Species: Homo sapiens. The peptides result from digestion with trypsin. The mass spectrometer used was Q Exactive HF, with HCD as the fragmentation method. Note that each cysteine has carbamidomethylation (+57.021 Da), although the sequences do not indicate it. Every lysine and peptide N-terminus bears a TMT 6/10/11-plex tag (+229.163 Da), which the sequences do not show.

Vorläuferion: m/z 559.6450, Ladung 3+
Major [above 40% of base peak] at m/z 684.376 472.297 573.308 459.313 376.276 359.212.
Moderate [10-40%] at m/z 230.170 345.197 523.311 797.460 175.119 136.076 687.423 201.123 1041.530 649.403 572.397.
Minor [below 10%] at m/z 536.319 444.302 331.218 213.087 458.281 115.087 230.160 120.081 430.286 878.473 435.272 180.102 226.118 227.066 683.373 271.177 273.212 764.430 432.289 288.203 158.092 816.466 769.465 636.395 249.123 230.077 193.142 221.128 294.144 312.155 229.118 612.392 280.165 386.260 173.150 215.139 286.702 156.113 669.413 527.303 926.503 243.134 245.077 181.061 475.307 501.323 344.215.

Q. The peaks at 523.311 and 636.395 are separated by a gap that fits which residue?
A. Observed difference: 113.084. Matching residue: leucine or isoleucine (L/I). Residue mass: 113.084.

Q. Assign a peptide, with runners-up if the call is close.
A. ELPDLEDLM(+15.99)K (0.99)

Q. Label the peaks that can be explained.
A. [(201.123, "internal-DL-CO"), (213.087, "internal-PD"), (215.139, "internal-LE-CO"), (227.066, "internal-ED-H2O"), (229.118, "internal-DL"), (230.170, "whole tag"), (243.134, "internal-LE"), (245.077, "internal-ED"), (331.218, "a1+"), (359.212, "b1+"), (376.276, "y1+"), (444.302, "a2+"), (459.313, "y2-CH4SO+"), (472.297, "b2+"), (523.311, "y2+"), (572.397, "y3-CH4SO+"), (636.395, "y3+"), (684.376, "b4+"), (687.423, "y4-CH4SO+"), (769.465, "a5+"), (797.460, "b5+"), (816.466, "y5-CH4SO+"), (926.503, "b6+"), (1041.530, "b7+")]

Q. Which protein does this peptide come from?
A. Glyoxalase domain-containing protein 4 (GLOD4, Q9HC38), residues 225 to 234.

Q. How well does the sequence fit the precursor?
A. Using the theoretical m/z of 559.6442, one obtains an error of +1.4 ppm.

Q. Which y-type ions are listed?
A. y1, y2 and y3.

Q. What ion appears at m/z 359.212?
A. m/z 359.212 is assigned as b1+, that is, the first residue (E), charge 1+.